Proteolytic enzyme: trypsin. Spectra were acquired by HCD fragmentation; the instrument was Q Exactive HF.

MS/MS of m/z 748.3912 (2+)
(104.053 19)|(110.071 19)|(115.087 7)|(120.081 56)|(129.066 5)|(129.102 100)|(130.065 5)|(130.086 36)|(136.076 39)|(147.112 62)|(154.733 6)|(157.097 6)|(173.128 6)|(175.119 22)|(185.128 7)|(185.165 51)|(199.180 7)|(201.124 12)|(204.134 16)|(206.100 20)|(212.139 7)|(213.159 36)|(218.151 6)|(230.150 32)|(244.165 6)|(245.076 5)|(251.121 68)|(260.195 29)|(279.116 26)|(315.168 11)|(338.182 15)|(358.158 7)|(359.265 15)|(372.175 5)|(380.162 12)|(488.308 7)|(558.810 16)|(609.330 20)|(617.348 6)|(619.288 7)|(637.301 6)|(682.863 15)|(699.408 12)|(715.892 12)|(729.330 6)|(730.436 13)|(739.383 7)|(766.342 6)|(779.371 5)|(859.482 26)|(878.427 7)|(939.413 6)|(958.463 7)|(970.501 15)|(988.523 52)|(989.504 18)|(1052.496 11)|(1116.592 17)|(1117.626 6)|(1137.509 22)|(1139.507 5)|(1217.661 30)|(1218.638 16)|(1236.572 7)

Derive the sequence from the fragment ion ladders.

The precursor's neutral mass is 1494.768 Da, given m/z 748.3912 and charge 2+.

y ions, from the C-terminus, starting at water plus a proton (19.018):
y1 147.112: +128.094 = K
y2 260.195: +113.083 = L/I
y3 359.265: +99.070 = V
y4 488.308: +129.043 = E
y5 617.348: +129.040 = E
y6 730.436: +113.088 = L/I
y7 859.482: +129.046 = E
y8 988.523: +129.041 = E
y10 1217.661: +229.138 = maybe K + T; order not shown
Delta (MH+ - last y): 278.11 = maybe F + M; order not shown

Take a proton (1.007) as the start and read the b series from the N-terminus:
b2 279.116: +278.109 = maybe D + Y, or F + M; order not shown
b3 380.162: +101.046 = T
b5 637.301: +257.139 = maybe E + K, or R + T; order not shown
b6 766.342: +129.041 = E
b(n) 1137.509: +371.167 = a stretch of undetermined residues
b(n) 1236.572: +99.063 = V
From the last b ion up to MH+ less water: 241.19 = maybe K + L/I; order not shown

Joining the ladders at b 380.162 and y 988.523: 128.10 = K

The steps fix [gap 278.109]TKEELEEVLK, where a mass stands for residues that they leave open. Any L could be I.

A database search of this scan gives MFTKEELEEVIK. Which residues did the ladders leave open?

278.109: MF, 278.109 by calculation
Total: 1494.764 Da calculated, 1494.768 Da from the precursor.

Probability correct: 0.99
Peak labels: [(147.112, "y1"), (260.195, "y2"), (359.265, "y3"), (488.308, "y4"), (617.348, "y5"), (730.436, "y6"), (859.482, "y7"), (988.523, "y8"), (558.810, "y9++"), (1217.661, "y10"), (609.330, "y10++"), (682.863, "y11++"), (279.116, "b2"), (380.162, "b3"), (637.301, "b5"), (766.342, "b6"), (1137.509, "b9"), (1236.572, "b10"), (129.102, "y1-H2O"), (130.086, "y1-NH3"), (970.501, "y8-H2O"), (619.288, "b5-H2O"), (251.121, "a2"), (739.383, "precursor-H2O++"), (185.165, "int. VI-CO"), (212.139, "int. TK-H2O"), (213.159, "int. VI"), (230.150, "int. TK"), (358.158, "int. EEV"), (372.175, "int. EEL"), (104.053, "immonium M"), (120.081, "immonium F")]